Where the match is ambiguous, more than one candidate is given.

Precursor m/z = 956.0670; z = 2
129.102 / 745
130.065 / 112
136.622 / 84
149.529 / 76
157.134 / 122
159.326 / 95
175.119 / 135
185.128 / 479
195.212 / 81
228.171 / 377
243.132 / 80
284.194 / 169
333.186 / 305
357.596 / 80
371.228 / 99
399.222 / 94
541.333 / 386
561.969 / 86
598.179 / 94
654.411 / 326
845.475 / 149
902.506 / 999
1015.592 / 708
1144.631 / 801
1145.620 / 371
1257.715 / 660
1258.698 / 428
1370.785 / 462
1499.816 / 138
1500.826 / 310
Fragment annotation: 175.119 = y1; 333.186 = y3; 845.475 = y8; 902.506 = y9; 1015.592 = y10; 1144.631 = y11; 1257.715 = y12; 1370.785 = y13; 1499.816 = y14; 185.128 = b2; 284.194 = b3; 541.333 = b5; 654.411 = b6; 157.134 = a2; 228.171 = internal VK; 243.132 = internal EL; 371.228 = internal KEL
Likeliest peptide: AIVKELLELGSNVVIASR (very strong, 99%)
Mods: none
Elemental formula: C85H151N23O26
Error: -0.3 ppm
Bonds covered: 11 of 17
From protein: Peroxisomal trans-2-enoyl-CoA reductase (PECR, Q9BY49)
Protein positions: 33-50
Measured neutral mass: 1910.119 Da

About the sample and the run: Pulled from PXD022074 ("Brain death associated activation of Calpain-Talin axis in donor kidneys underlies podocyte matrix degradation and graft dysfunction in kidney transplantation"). Organism(s): Homo sapiens. The sample: run type: fraction series; material: kidney cortex biopsy, pooled; fraction: gel slice 17. Enzyme: trypsin. Acquisition was done on Q Exactive HF.